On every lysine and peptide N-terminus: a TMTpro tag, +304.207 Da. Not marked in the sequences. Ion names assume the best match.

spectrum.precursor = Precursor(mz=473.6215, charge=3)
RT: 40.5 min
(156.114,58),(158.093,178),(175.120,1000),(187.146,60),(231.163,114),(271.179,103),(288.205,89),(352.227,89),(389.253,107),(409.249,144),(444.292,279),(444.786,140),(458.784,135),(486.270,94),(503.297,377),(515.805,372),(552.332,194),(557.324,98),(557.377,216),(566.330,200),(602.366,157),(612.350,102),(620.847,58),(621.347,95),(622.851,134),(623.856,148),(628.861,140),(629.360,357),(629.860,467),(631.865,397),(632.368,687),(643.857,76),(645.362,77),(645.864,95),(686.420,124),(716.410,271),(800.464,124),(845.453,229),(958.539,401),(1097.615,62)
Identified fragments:
  158.093 y1-NH3
  175.120 y1
  231.163 b1++
  271.179 y2-NH3
  288.205 y2
  352.227 b3++
  389.253 y3
  409.249 b4++
  458.784 b5++
  486.270 y4-NH3
  503.297 y4
  515.805 b6++
  557.324 b7-H2O++
  557.377 b2-NH3
  566.330 b7++
  602.366 y5
  686.420 b3-NH3
  716.410 y6
  800.464 b4-NH3
  845.453 y7
  958.539 y8
Peptide matches: {"RLENVNTLR": "near certain"}
Molecular formula: C54[13C]7H108N18[15N]2O18
Monoisotopic mass: 1417.8326 Da
Mass error: +7.1 ppm
Intensity explained: 56%
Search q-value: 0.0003
Measured neutral mass: 1417.843 Da

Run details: Organism of origin: Mus musculus. The study examines how protein solubility in mouse cerebellum changes with age, profiling soluble and insoluble (insolubilome) tissue fractions. Samples were pooled in one 18-plex TMT set, and each run is one basic pH reverse phase fraction of that pooled mix. Conditions of this sample: run type: fraction series; material: cerebellum; fraction: 64. Peptides were generated by digestion with trypsin. Peptides were fragmented with HCD and the spectra were recorded on Orbitrap Exploris 480.